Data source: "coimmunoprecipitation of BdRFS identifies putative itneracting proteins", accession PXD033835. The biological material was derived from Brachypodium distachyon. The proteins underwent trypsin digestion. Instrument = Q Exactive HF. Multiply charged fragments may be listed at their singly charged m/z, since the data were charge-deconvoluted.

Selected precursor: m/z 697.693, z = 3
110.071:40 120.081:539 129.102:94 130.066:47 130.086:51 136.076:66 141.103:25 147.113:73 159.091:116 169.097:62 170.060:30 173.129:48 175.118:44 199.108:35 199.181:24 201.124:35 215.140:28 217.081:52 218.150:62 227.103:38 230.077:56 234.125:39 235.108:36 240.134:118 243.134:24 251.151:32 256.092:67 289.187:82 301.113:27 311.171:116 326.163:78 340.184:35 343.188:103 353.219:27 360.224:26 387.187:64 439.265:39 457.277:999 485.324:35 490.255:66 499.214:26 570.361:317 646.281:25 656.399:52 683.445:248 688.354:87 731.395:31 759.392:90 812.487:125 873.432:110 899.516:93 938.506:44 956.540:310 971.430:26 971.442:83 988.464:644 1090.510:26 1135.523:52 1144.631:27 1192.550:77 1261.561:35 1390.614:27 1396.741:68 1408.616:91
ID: WRFPTANDFGSEIIPAAAK
Probability: 99%
Theoretical neutral mass: 2090.0585 Da | Cleavages seen: 16 of 18 | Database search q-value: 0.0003 | From protein: Glucose-1-phosphate adenylyltransferase (LOC100839765, I1GNL6) | Protein positions: 301-319 | Taxon: Brachypodium distachyon | Order not shown by the fragments: W1-R2, P4-T5
Marked peaks: 120.081 imm F; 129.102 y1-H2O; 130.086 y1-NH3; 141.103 int. PA-CO; 147.113 y1; 159.091 imm W; 169.097 int. PA; 199.108 int. PT; 201.124 y2-NH3; 215.140 int. EI-CO; 217.081 int. SE; 218.150 y2; 230.077 int. ND; 240.134 int. PAA; 243.134 int. EI; 289.187 y3; 301.113 int. AND; 311.171 int. PAAA; 326.163 b2-NH3; 343.188 b2; 353.219 int. IPAA; 360.224 y4; 387.187 int. GSEI; 457.277 y5; 490.255 b3; 499.214 int. PTAND; 570.361 y6; 646.281 int. PTANDF; 683.445 y7; 688.354 b5; 731.395 a6; 759.392 b6; 812.487 y8; 873.432 b7; 899.516 y9; 956.540 y10; 971.442 b8-NH3; 988.464 b8; 1135.523 b9; 1192.550 b10; 1390.614 b12-H2O; 1408.616 b12